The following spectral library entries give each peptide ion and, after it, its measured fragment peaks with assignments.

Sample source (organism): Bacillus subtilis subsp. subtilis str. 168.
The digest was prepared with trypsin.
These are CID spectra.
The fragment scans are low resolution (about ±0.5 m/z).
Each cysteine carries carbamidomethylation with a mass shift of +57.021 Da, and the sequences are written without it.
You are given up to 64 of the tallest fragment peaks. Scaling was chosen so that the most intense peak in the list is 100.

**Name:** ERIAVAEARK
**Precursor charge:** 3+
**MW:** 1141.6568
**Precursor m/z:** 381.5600
mz  rel. int.  label
130.08  4  y1-NH3
147.11  4  y1
173.13  4
187.61  13  y3 2+
201.05  7
221.94  3
234.60  3
235.69  4  b4 2+
243.14  25
246.19  5
252.25  11  y4 2+
262.27  10
269.61  13
271.24  30
285.30  8  b5 2+ or y2-H2O
287.76  85  y5 2+
303.27  6  y2
306.83  21
311.63  4
320.88  15  b6 2+
337.42  14  y6 2+
338.63  52  y9 3+
356.07  4
357.33  5
359.55  12
360.33  6
363.05  6
364.06  5
369.78  17
371.47  5
372.73  63  y7 2+
374.22  60  y3
375.55  56  parent-H2O 3+
399.32  8  b3
429.26  5  y8 2+
446.30  5
452.27  15  b4-H2O
453.36  4  b4-H2O iso1
470.27  93  b4
471.28  18  b4 iso1
485.35  10  y4-H2O
486.29  5
489.89  5
496.36  5
497.61  4
499.08  46  b9 2+
503.32  100  y4
504.33  21  y4 iso1
507.96  34
538.36  4
541.46  14
542.39  3
551.39  12
556.44  5
557.53  4
569.33  97  b5
570.42  18  b5 iso1
574.32  100  y5
575.32  21  y5 iso1
622.46  4
640.44  25  b6
641.48  5  b6 iso1
673.53  6  y6
769.45  6  b7
Estimated probability: 99%

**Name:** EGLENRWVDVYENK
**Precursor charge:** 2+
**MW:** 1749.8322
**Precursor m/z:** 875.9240
mz  rel. int.  label
261.14  9  y2
372.27  7  y3-H2O
390.23  8  y3
553.33  29  y4
554.38  7  y4 iso1
649.35  5
652.38  73  y5
653.45  22  y5 iso1
662.22  15  y10 2+
672.38  5
681.41  7  b6-H2O
726.33  7  y11 2+
740.59  5
767.41  27  y6
768.40  9  y6 iso1
769.56  5
790.44  13
811.74  47  y13 2+
812.55  11
833.60  26
835.82  6
845.89  7
846.53  7
854.74  28
855.50  14
858.45  25
859.46  47
862.24  11
864.85  5
867.20  100  parent-H2O 2+
868.21  9
885.56  5  b7
956.60  5  a8
966.57  10  b8-H2O
984.54  27  b8
985.63  12  b8 iso1
1052.77  10
1062.61  6
1068.12  6
1081.66  25  b9-H2O
1082.67  15  b9-H2O iso1
1099.67  93  b9
1100.59  58  b9 iso1
1101.68  8
1180.63  18  b10-H2O
1181.62  15
1198.69  45  b10
1199.62  21  b10 iso1
1200.57  6
1322.68  7  y10
1343.79  11  b11-H2O
1344.72  10
1361.73  24  b11
1362.82  22  b11 iso1
1472.90  15
1473.80  7
1474.84  7
1490.77  29  b12
1491.81  32  b12 iso1
1492.82  6
1587.80  9  b13-NH3
1604.93  14  b13 or y13-NH3
1605.90  12
1606.92  7
Estimated probability: 99%

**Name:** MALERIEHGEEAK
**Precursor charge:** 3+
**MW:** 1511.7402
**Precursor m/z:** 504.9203
mz  rel. int.  label
175.07  5  a2
203.03  6  b2
218.11  12  y2
281.10  7
282.13  5
283.11  8
316.21  3  b3
335.62  4  y6 2+
416.14  3
417.04  8
425.81  3
437.83  3
445.45  3
446.96  4
454.62  4
457.80  4
460.25  13
461.30  7
462.34  10
471.29  3
473.47  4
474.53  8
476.51  6
477.40  3
482.55  14
483.40  31
484.45  8
486.10  7
487.29  14
488.35  11
489.23  12
490.13  8
490.83  7  b8 2+
492.83  5
493.75  4
495.53  30
496.23  10
496.83  6
533.35  7  y5
534.70  5
582.69  3
583.93  11  b10 2+
599.20  14  y10 2+
599.91  6
604.13  3
610.08  3
618.65  4
619.76  5
624.06  3
634.30  7
635.08  3
639.85  4
641.45  3
647.39  9
648.49  69  b11 2+
656.02  100  y11 2+
657.09  3
670.28  7  y6
682.62  4
684.00  17  b12 2+
691.56  86  y12 2+
692.71  9
693.44  4
843.49  6  b7
Estimated probability: 99%

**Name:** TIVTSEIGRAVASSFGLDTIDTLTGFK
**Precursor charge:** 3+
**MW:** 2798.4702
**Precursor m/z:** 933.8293
mz  rel. int.  label
452.17  25
564.62  25  b11 2+
600.21  27  b12 2+
666.46  39  y6
751.74  33
761.34  23
780.01  30
781.49  63  y7
782.55  35  y7 iso1
789.69  40
801.64  23  y15 2+ or b8
814.43  26
819.05  23
836.52  32
852.52  27
855.19  24
891.65  30
894.68  29  y8
899.15  31
903.00  24  b18 2+
903.73  28
907.90  27
910.23  25
912.79  94
913.54  51
914.54  37
916.35  29
919.65  33
920.43  61
922.60  63
923.33  25
954.39  23
983.40  22
995.62  29  y9
996.58  23  y9 iso1
1001.41  71
1010.39  63  b20 2+
1028.83  29  y20 2+
1040.16  23
1068.29  49
1079.34  32
1083.63  35
1092.71  37
1093.63  24
1110.59  75  y10
1111.78  30  y10 iso1
1116.72  23
1118.90  44
1127.76  61  b11
1128.85  27  b11 iso1
1158.88  23
1166.08  34
1175.04  62  b23 2+
1198.85  50  b12
1199.91  25  b12 iso1
1216.89  23
1225.57  100  b24 2+
1262.80  31
1280.81  71  y12
1281.79  39  y12 iso1
1285.92  24  b13
1318.68  28
1327.59  91  b26 2+
1328.39  41
Estimated probability: 99%

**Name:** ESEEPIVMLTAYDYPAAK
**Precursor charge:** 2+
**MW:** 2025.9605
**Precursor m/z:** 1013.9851
mz  rel. int.  label
386.33  11  y4
549.31  18  y5
550.38  9  y5 iso1
655.41  9
664.42  17  y6
685.49  12  b6
760.45  9
766.41  18  b7-H2O
768.42  9
777.29  21  y14 2+
784.39  26  b7
827.54  42  y7
828.51  20  y7 iso1
841.72  10  y15 2+
850.93  12
897.65  11
898.58  66  y8
899.57  19  y8 iso1
915.48  21  b8
916.56  12  b8 iso1
949.05  54
949.74  12  y17 2+
971.60  39
981.94  9
987.05  9
991.57  9
992.62  97
993.22  24
996.34  14
997.48  37
999.53  73  y9
1000.53  44  y9 iso1
1028.61  9  b9
1101.64  25  a10
1102.72  15
1111.78  10
1112.69  64  y10
1113.68  34  y10 iso1
1129.63  16  b10
1164.75  12
1182.80  12
1183.64  14
1225.88  10
1243.66  100  y11
1244.61  60  y11 iso1
1317.71  18
1318.75  14
1319.75  11
1342.79  41  y12
1343.81  41  y12 iso1
1455.81  9  y13
1473.80  18
1474.81  23
1475.77  11
1478.76  11  b13
1552.85  62  y14
1553.94  53  y14 iso1
1562.08  12
1562.98  12
1588.04  16
1641.85  23  b14
1642.79  15  b14 iso1
1823.94  9
1882.03  10
Estimated probability: 99%

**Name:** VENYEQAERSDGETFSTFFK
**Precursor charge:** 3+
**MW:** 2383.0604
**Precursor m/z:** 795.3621
mz  rel. int.  label
628.47  5
629.40  11  y5
630.52  8
661.50  7  b11 2+
687.39  6
690.11  6
706.62  6
708.81  5
709.59  9
711.49  16  y12 2+
713.59  7
738.07  7
745.31  5
747.24  7
752.44  7
754.50  15  b13 2+
759.49  5
764.28  9
769.29  7
771.20  6
773.37  15
774.14  13
775.93  11  y13 2+
776.57  14  y6
777.58  21
778.56  5
780.19  8
781.14  9
783.63  32
786.31  24
786.98  11
804.55  6
811.47  12  y14 2+
830.21  5
857.39  5
866.64  11  y15-H2O 2+
869.51  7
875.69  19  y15 2+
877.43  26  y7
878.63  13
931.06  5
934.64  6
940.15  35  y16 2+
941.57  8
959.66  7
963.42  9  b8
998.55  7
1000.28  7
1012.97  6
1021.77  32  y17 2+
1045.79  8
1063.64  15  y9
1069.98  25
1078.53  100  y18 2+
1079.17  35
1084.51  6
1085.26  5
1087.63  5
1119.69  15  b19 2+ or b9
1120.51  6
1143.06  7  y19 2+
1149.16  7
1362.84  5
1400.04  5
Estimated probability: 99%